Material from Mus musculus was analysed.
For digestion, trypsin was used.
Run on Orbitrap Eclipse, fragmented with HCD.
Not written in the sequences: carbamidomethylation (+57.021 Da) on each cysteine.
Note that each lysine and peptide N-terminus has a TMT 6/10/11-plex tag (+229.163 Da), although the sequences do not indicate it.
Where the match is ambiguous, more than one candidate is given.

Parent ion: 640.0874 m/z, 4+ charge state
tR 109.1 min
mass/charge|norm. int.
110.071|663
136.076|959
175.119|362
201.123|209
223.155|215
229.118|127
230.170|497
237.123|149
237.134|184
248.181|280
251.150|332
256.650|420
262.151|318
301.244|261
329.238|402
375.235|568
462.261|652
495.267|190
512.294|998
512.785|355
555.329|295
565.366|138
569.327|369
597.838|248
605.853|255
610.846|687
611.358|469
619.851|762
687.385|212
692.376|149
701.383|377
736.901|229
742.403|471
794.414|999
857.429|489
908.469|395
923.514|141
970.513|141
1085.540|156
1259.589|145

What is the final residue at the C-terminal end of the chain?
It is arginine (R).

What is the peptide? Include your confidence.
VPRPEDTLTYADLDMVHLSR
How sure: 0.99
Runners-up: none

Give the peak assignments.
| m/z | ion |
|---|---|
| 175.119 | y1 |
| 262.151 | y2 |
| 375.235 | y3 |
| 512.294 | y4 |
| 256.650 | y4(2+) |
| 611.358 | y5 |
| 742.403 | y6 |
| 857.429 | y7 |
| 970.513 | y8 |
| 1085.540 | y9 |
| 329.238 | b1 |
| 923.514 | b6 |
| 462.261 | b6(2+) |
| 512.785 | b7(2+) |
| 569.327 | b8(2+) |
| 619.851 | b9(2+) |
| 701.383 | b10(2+) |
| 736.901 | b11(2+) |
| 794.414 | b12(2+) |
| 908.469 | b14(2+) |
| 495.267 | y4-NH3 |
| 565.366 | b3-NH3 |
| 610.846 | b9-H2O(2+) |
| 692.376 | b10-H2O(2+) |
| 301.244 | a1 |
| 201.123 | internal-LS |
| 223.155 | internal-HL-CO |
| 229.118 | internal-DL |
| 237.134 | internal-VH |
| 251.150 | internal-HL |
| 110.071 | immonium H |
| 136.076 | immonium Y |
| 230.170 | tag ion |

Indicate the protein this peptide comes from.
Tyrosine-protein phosphatase non-receptor type substrate 1 (Sirpa, P97797), residues 472 to 491 (shared; other genes: 1).